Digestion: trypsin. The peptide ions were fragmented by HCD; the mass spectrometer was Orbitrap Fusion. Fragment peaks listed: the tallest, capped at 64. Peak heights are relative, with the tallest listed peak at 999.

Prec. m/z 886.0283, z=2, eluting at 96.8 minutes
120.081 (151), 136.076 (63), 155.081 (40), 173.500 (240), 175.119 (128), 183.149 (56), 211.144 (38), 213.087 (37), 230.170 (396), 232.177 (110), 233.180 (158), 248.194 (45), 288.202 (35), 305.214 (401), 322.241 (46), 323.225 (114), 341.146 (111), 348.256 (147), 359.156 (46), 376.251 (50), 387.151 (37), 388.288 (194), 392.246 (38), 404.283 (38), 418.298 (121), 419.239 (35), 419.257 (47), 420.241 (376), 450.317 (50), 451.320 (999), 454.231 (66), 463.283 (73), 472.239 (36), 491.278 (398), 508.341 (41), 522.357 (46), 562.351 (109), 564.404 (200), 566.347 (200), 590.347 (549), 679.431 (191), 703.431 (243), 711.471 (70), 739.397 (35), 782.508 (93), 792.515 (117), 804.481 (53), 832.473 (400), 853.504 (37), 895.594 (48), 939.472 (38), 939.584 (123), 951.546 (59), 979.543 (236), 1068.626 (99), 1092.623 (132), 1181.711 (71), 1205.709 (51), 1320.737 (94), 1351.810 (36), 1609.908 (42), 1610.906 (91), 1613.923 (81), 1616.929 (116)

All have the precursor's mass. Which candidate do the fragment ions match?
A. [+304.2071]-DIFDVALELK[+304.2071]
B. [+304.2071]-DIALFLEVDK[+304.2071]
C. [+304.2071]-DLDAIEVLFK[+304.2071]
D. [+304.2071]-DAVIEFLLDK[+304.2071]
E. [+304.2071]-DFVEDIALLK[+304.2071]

Choice D ([+304.2071]-DAVIEFLLDK[+304.2071]). How many b and y ions does each candidate match? 5 for A, 6 for B, 8 for C, 17 for D and 5 for E.

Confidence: very strong
Ion assignments: 120.081: imm. F, 305.214: cleaved tag, 392.246: a1, 420.241: b1, 451.320: y1, 463.283: a2, 491.278: b2, 562.351: a3, 566.347: y2, 590.347: b3, 679.431: y3, 703.431: b4, 792.515: y4, 804.481: a5, 832.473: b5, 939.584: y5, 951.546: a6, 979.543: b6, 1068.626: y6, 1092.623: b7, 1181.711: y7, 1205.709: b8, 1320.737: b9, 1351.810: y9